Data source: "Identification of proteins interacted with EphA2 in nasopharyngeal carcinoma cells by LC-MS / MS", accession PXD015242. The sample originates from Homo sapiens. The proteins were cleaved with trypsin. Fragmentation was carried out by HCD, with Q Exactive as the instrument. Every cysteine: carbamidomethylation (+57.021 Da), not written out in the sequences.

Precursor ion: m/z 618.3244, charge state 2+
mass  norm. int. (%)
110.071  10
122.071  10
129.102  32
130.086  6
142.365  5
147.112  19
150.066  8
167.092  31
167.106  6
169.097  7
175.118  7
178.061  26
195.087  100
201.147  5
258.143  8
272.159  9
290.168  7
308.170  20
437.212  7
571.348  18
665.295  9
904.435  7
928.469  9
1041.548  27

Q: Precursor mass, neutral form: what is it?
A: Neutral mass = 2 × (m/z − 1.00728) = 1234.634 Da.

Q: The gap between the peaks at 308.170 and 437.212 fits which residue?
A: For a gap of 129.042, the match is glutamate (E), with residue mass 129.043.

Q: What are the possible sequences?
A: GHLENNPALE[Methyl]K
Confidence: probable

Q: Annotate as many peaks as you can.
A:
147.112: y1
290.168: y2
571.348: y5
928.469: y8
1041.548: y9
195.087: b2
308.170: b3
437.212: b4
665.295: b6
129.102: y1-H2O
130.086: y1-NH3
272.159: y2-H2O
167.092: a2
169.097: int. PA
110.071: imm(H)

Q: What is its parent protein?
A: Putative ribosomal protein uL10-like (RPLP0P6, Q8NHW5), residues 67 to 77 (shared; other genes: 1).

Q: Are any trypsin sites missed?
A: Count: 0.

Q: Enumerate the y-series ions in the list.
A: y1, y2, y5, y8 and y9.